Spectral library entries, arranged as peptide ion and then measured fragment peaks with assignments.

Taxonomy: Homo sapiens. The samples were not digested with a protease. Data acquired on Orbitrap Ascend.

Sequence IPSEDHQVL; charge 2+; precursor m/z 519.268
[132.1019, 1] [y1]
[136.0758, 2]
[149.0450, 25]
[165.0548, 2]
[182.0810, 2]
[183.1493, 1] [a2]
[184.0735, 1]
[185.0922, 1]
[186.1237, 1]
[221.0844, 11]
[223.0636, 5]
[225.0426, 1]
[231.1707, 1] [y2]
[239.0950, 1]
[281.0513, 100]
[283.0304, 2]
[292.1272, 1]
[299.0619, 29]
[326.9658, 6]
[333.1032, 2]
[341.0181, 12]
[344.9765, 15]
[359.0289, 5]
[362.1667, 1] [y6-NH3^2]
[383.1792, 3]
[390.1872, 1]
[415.0369, 33]
[439.7217, 2]
[462.2078, 1]
[483.2028, 1]
[501.2143, 1]
[503.1072, 2]
[566.2192, 2]
[597.2258, 2]
[679.3052, 2] [b6]
[694.2841, 13]
[696.2962, 2]
[723.3266, 1] [y6-NH3]
[793.3494, 12]
[807.3622, 12] [b7]
[825.4280, 4]
[827.3907, 6] [y7]
[855.4386, 2]
[906.4321, 9] [b8]
[924.4435, 32] [y8]
[938.5104, 3]
[1037.5375, 6]
Probability: 99%

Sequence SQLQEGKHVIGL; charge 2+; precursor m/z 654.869
[110.0714, 3] [imm(H)]
[118.1225, 3]
[124.4903, 1]
[129.1023, 2]
[133.9139, 1]
[135.0341, 4]
[136.0621, 1]
[136.0761, 2]
[143.1177, 2]
[151.0756, 1]
[157.1337, 5]
[162.5550, 1]
[164.0341, 3]
[171.1129, 3] [y2-H2O]
[181.0608, 10]
[184.0735, 3]
[185.1650, 4] [internal VI-CO]
[189.1232, 5] [y2]
[199.0710, 6] [b2-NH3]
[209.1392, 1]
[213.1600, 3] [internal VI]
[216.0980, 42] [b2]
[229.1195, 2]
[231.1242, 5]
[242.1499, 3] [internal QL]
[245.0768, 2]
[261.3612, 2]
[263.1645, 2]
[302.2085, 6] [y3]
[305.1694, 2]
[329.1819, 12] [b3]
[350.2167, 1] [internal HVI]
[371.1931, 2] [internal LQE]
[382.7240, 2]
[422.2513, 2] [internal GKHV]
[427.2552, 12]
[437.2141, 1]
[440.7332, 3]
[445.7269, 4] [b8-H2O^2]
[457.2419, 2] [b4]
[482.2654, 1] [y9-NH3^2]
[488.2708, 2]
[491.2920, 1]
[506.2688, 3]
[534.2859, 3]
[535.3376, 4]
[538.3343, 6] [y5]
[545.2438, 3]
[547.3214, 9] [y10^2]
[551.2935, 6]
[560.8096, 24] [b10^2]
[563.2543, 2]
[575.3235, 3]
[586.2848, 2] [b5]
[589.3168, 4] [b11^2]
[598.3260, 3]
[603.3032, 2]
[637.2460, 2]
[643.9075, 2]
[645.8664, 3] [prec-H2O^2]
[646.3610, 5] [prec-NH3^2]
[651.3645, 2]
[662.3278, 3]
[664.3783, 6]
[675.3586, 3]
[679.3534, 2]
[723.4517, 11] [y7]
[731.7020, 2]
[775.4115, 5]
[792.4393, 16]
[834.4862, 4] [y8-H2O]
[852.4948, 14] [y8]
[890.4489, 19] [b8-H2O]
[903.4708, 2]
[905.5214, 13]
[908.4609, 22] [b8]
[962.5200, 4]
[962.5466, 6] [y9-H2O]
[963.5305, 13] [y9-NH3]
[979.5319, 31] [a9]
[980.5549, 11] [y9]
[1007.5256, 70] [b9]
[1092.6320, 16]
[1093.6383, 26] [y10]
[1308.7278, 100] [prec]
Probability: 99%